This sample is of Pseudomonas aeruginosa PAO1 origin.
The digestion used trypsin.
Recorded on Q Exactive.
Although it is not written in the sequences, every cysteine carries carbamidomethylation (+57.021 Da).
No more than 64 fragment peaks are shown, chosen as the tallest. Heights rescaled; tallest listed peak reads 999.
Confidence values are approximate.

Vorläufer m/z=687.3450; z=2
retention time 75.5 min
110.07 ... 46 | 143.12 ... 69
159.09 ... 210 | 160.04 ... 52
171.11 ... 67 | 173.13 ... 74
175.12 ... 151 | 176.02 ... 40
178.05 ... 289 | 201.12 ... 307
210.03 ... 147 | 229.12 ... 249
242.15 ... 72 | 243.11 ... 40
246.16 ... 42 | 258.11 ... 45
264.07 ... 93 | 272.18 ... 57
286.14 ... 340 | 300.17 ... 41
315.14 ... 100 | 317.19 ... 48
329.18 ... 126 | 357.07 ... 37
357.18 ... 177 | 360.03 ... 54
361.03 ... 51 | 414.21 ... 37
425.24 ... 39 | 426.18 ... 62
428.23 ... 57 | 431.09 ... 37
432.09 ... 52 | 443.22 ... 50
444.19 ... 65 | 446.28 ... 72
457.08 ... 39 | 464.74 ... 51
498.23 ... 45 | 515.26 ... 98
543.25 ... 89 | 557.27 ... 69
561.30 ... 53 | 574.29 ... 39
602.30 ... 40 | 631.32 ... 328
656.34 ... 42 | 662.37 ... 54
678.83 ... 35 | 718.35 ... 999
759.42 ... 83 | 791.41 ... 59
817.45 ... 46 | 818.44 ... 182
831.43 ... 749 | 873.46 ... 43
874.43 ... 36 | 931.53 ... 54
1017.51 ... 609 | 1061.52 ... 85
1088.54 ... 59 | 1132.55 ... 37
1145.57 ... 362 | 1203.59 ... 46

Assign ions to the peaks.
175.12 (y1) | 246.16 (y2) | 317.19 (y3) | 574.29 (y5) | 631.32 (y6) | 718.35 (y7) | 831.43 (y8) | 1017.51 (y9) | 1088.54 (y10) | 1145.57 (y11) | 229.12 (b2) | 286.14 (b3) | 357.18 (b4) | 543.25 (b5) | 656.34 (b6) | 300.17 (y3-17) | 428.23 (y4-18) | 557.27 (y5-17) | 201.12 (a2) | 329.18 (a4) | 515.26 (a5) | 678.83 (precursor-17^2) | 258.11 (internal QE) | 315.14 (internal GAW) | 444.19 (internal EGAW) | 159.09 (W immonium)

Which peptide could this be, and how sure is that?
VEGAWLSGQEAAR (near certain)
Probably co-isolated: AVAAGMNPMDLKR, charge 2, m/z 687.35; its peaks: 171.11 (b2) | 242.15 (b3) | 759.42 (y6) | 873.46 (y7) | 1061.52 (y9) | 1132.55 (y10) | 1203.59 (y11)